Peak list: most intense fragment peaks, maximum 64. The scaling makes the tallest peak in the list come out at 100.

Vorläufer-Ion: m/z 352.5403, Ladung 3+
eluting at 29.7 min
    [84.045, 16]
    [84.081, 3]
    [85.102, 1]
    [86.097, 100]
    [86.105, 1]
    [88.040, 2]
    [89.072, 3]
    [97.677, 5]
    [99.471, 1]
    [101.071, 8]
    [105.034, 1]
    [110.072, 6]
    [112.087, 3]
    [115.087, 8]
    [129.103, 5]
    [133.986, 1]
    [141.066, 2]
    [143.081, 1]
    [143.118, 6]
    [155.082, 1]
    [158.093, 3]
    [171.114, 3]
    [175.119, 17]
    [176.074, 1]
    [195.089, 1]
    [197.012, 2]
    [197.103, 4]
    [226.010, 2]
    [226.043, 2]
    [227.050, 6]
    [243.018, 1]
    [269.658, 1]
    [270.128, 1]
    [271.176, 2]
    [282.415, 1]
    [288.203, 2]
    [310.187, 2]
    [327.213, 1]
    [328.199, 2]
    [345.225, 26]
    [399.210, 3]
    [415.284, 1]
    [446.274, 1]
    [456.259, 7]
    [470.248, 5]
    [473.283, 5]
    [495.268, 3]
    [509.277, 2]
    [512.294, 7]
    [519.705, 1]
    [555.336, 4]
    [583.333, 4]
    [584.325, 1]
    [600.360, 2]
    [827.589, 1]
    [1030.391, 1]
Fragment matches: y1 +R = 175.119; y2 +L = 288.203; y3 +G = 345.225; y4 +Q = 473.283; b2 +IG = 171.114; b3 +R = 327.213; b5 +AN = 512.294; b6 +A = 583.333; y1-NH3 = 158.093; y2-NH3 = 271.176; y3-NH3 = 328.199; y4-NH3 = 456.259; b3-NH3 = 310.187; b5-NH3 = 495.268; a2 = 143.118; a6 = 555.336; internal GRAN = 399.210; imm(Q-NH3) = 84.045; imm(L/I) = 86.097; imm(Q) = 101.071; imm(R-NH3) = 112.087
Likeliest peptide: IGRANAQGLR, firm, 99%
PTMs: none
Monoisotopic mass: 1054.5996 Da
Protein: Uncharacterized protein (LtaPh_3549900, A0A640KU21)
Protein positions: 546-555
Precursor neutral mass: 1054.599 Da
Order not shown by the fragments: I1-G2, A4-N5

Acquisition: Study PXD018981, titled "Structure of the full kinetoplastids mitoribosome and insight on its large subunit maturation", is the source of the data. Organisms in this study: Leishmania tarentolae and Trypanosoma cruzi cruzi. The enzyme used for digestion was trypsin. MS instrument: Q Exactive | fragmentation: HCD.